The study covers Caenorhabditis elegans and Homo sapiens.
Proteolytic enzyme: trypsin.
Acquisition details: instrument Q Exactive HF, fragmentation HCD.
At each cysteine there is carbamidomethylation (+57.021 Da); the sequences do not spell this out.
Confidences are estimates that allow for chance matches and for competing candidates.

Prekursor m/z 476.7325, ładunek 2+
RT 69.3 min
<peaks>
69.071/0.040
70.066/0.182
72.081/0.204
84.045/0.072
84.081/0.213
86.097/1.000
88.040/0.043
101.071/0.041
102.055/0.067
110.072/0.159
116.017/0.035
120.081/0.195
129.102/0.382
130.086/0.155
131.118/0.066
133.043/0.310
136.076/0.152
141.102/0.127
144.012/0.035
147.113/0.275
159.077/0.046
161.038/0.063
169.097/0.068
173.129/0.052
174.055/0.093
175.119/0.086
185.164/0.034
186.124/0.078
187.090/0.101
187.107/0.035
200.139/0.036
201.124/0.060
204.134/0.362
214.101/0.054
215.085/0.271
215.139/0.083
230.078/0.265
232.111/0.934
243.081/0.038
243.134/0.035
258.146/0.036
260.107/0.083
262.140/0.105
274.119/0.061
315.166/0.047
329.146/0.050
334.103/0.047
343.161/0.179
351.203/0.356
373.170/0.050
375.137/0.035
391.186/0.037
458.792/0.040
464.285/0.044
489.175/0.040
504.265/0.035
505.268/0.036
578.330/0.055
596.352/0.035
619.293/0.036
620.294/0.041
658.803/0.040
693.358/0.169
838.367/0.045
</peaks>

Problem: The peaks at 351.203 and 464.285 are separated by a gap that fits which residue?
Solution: Gap of 113.082 observed, consistent with residue mass 113.084 for leucine or isoleucine (L/I).

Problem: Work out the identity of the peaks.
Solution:
y(1)	147.113
y(2)	204.134
y(3)	351.203
y(4)	464.285
y(5)	578.330
y(6)	693.358
b(2)	260.107
b(3)	375.137
b(4)	489.175
y(1)-H2O	129.102
y(1)-NH3	130.086
y(2)-H2O	186.124
y(2)-NH3	187.107
a(1)	133.043
a(2)	232.111
int DN	230.078
int VDN	329.146
int DNI	343.161
V immonium	72.081
K-NH3 immonium	84.081
L/I immonium	86.097
D immonium	88.040
F immonium	120.081

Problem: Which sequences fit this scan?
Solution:
1. CVDNIFGK | 99%

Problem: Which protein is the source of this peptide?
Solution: Uncharacterized protein (C48E7.1, O02082, Caenorhabditis elegans), residues 73 to 80.

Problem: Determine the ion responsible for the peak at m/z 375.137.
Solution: That's b(3) at m/z 375.137, in other words the first 3 residues (CVD), charge 1+.

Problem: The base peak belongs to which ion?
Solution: The peak at m/z 86.097 is the ion L/I immonium, which here means the immonium ion of leucine or isoleucine.